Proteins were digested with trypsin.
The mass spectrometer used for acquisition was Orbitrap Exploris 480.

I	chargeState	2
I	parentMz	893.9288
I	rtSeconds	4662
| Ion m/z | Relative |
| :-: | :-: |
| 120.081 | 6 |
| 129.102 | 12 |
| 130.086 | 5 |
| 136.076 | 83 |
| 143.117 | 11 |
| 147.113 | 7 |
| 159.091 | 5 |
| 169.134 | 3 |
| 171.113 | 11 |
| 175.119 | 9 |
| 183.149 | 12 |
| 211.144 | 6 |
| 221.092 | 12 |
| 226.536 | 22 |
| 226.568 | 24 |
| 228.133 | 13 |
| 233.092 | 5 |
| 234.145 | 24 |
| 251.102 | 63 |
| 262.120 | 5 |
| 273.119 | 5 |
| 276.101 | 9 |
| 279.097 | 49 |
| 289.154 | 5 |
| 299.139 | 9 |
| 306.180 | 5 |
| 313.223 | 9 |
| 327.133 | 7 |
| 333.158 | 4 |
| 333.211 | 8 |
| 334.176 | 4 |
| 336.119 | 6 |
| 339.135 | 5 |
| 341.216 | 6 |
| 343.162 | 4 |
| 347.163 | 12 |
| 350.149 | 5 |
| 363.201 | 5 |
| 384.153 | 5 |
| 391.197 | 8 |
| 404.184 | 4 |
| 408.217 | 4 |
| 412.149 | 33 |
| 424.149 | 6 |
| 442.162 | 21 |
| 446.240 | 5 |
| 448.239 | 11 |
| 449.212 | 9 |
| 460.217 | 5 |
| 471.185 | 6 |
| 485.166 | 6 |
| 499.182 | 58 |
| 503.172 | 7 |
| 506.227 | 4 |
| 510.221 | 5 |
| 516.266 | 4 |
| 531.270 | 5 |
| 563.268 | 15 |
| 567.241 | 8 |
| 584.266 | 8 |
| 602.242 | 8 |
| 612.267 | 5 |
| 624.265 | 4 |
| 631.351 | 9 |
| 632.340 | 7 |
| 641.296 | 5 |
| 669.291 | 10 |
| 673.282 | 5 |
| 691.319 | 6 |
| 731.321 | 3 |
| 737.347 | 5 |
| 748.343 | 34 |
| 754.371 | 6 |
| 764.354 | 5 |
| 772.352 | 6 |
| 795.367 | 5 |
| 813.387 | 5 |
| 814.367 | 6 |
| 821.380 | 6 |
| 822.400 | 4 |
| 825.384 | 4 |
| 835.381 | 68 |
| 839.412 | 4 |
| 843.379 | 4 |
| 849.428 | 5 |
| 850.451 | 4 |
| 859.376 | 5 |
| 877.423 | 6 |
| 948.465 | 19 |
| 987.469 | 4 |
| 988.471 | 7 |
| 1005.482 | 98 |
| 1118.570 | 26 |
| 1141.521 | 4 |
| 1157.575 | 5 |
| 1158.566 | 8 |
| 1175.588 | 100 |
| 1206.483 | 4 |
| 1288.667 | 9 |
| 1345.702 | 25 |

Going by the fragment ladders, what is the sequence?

Precursor m/z 893.9288, charge 2+, neutral mass 1785.843 Da.

Start at 19.018 (water plus a proton) and follow the y series from the C-terminus:
y1 147.113: +128.095 = K
y2 234.145: +87.032 = S
y3 333.211: +99.066 = V
y4 448.239: +115.028 = D
y5 563.268: +115.029 = D
y6 691.319: +128.051 = Q
y7 748.343: +57.024 = G
y8 835.381: +87.038 = S
y9 948.465: +113.084 = L/I
y10 1005.482: +57.017 = G
y11 1118.570: +113.088 = L/I
y12 1175.588: +57.018 = G
y13 1288.667: +113.079 = L/I
y14 1345.702: +57.035 = G
Beyond the last y ion, up to the whole peptide (MH+): 441.15 = a gap, not read here

The b series is read from the N-terminus and starts from a proton (1.007):
b2 279.097: +278.090 = a gap that could be D + Y, or F + M, or M + M(+15.99)
b3 442.162: +163.065 = Y
b4 499.182: +57.020 = G
b5 612.267: +113.085 = L/I
b6 669.291: +57.024 = G

These steps get as far as (278.090 Da)YGLGLGLSGQDDVSK, leaving the gaps open. Each L may be isoleucine.

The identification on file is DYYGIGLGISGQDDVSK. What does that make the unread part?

DY weighs 278.090, for the gap of 278.090.
Total: 1785.842 Da calculated, 1785.843 Da from the precursor.

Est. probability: 0.99
Interpreted peaks: 147.113 y1, 234.145 y2, 333.211 y3, 448.239 y4, 563.268 y5, 691.319 y6, 748.343 y7, 835.381 y8, 948.465 y9, 1005.482 y10, 1118.570 y11, 1175.588 y12, 1288.667 y13, 1345.702 y14, 279.097 b2, 442.162 b3, 499.182 b4, 612.267 b5, 669.291 b6, 129.102 y1-H2O, 130.086 y1-NH3, 731.321 y7-NH3, 987.469 y10-H2O, 1157.575 y12-H2O, 1158.566 y12-NH3, 424.149 b3-H2O, 764.354 b7-H2O, 821.380 b8-H2O, 251.102 a2, 471.185 a4, 641.296 a6, 143.117 int(GI-CO), 171.113 int(GI), 221.092 int(YG), 228.133 int(GIG), 273.119 int(SGQ), 299.139 int(YY-CO), 327.133 int(YY), 334.176 int(YGI), 341.216 int(GIGL), 384.153 int(YYG), 391.197 int(YGIG), 136.076 imm(Y)